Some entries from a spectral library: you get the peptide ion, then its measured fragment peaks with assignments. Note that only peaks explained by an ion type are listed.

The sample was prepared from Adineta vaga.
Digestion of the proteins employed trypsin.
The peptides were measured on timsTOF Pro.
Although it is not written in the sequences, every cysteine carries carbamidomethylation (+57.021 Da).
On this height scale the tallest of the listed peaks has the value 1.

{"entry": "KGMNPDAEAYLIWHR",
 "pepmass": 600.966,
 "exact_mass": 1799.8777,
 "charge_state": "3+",
 "mz": [312.179, 322.144, 414.180, 431.206, 479.769, 481.230, 498.258, 594.967, 595.293, 611.341, 643.288, 647.271, 685.838, 714.324, 724.427, 742.872, 825.353, 836.897, 843.368, 887.488, 896.394, 897.383, 914.405, 958.529, 1077.465, 1190.552],
 "intensity": [0.05, 0.05, 0.09, 0.05, 0.10, 0.04, 0.71, 0.05, 0.05, 0.99, 0.34, 0.06, 0.08, 0.44, 1.00, 0.08, 0.08, 0.04, 0.58, 0.41, 0.05, 0.05, 0.61, 0.27, 0.41, 0.19],
 "label": ["y2", "b6²⁺", "b4-NH3", "b4", "y7²⁺", "y3-NH3", "y3", "prec-H2O³⁺", "prec-NH3³⁺", "y4", "b6", "int(PDAEAY)", "y11²⁺", "b7", "y5", "y12²⁺", "b8-H2O", "y14²⁺", "b8", "y6", "b9-H2O", "b9-NH3", "b9", "y7", "b10", "b11"]}
ID confidence: 99%

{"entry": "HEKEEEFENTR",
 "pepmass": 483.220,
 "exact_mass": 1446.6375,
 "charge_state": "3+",
 "mz": [253.623, 259.139, 267.109, 276.167, 318.146, 327.153, 373.187, 382.666, 387.187, 390.212, 391.672, 456.204, 465.207, 477.215, 477.550, 501.239, 502.228, 506.237, 516.233, 519.254, 524.250, 591.275, 625.294, 635.279, 646.793, 648.313, 649.300, 653.290, 655.796, 666.320, 754.342, 764.324, 777.353, 782.335, 795.364, 911.380, 924.409, 1053.448],
 "intensity": [0.07, 0.05, 0.08, 0.07, 0.03, 0.04, 0.11, 0.04, 0.06, 0.32, 0.09, 0.03, 0.03, 0.06, 0.09, 0.25, 0.07, 0.29, 0.12, 0.99, 0.22, 0.06, 0.06, 0.07, 0.06, 0.06, 0.06, 0.30, 0.04, 1.00, 0.04, 0.08, 0.15, 0.28, 0.34, 0.03, 0.14, 0.09],
 "label": ["b4-H2O²⁺", "y2-NH3", "b2", "y2", "b5-H2O²⁺", "b5²⁺", "y3-NH3", "b6-H2O²⁺", "int(EKE)", "y3", "b6²⁺", "b7-H2O²⁺", "b7²⁺", "prec-H2O³⁺", "prec-NH3³⁺", "y4-H2O", "y4-NH3", "b4-H2O", "int(EKEE)", "y4", "b4", "y9²⁺", "a5", "b5-H2O", "y10-H2O²⁺", "y5-H2O", "y5-NH3", "b5", "y10²⁺", "y5", "a6", "b6-H2O", "y6-H2O", "b6", "y6", "b7-H2O", "y7", "y8"]}
ID confidence: 99%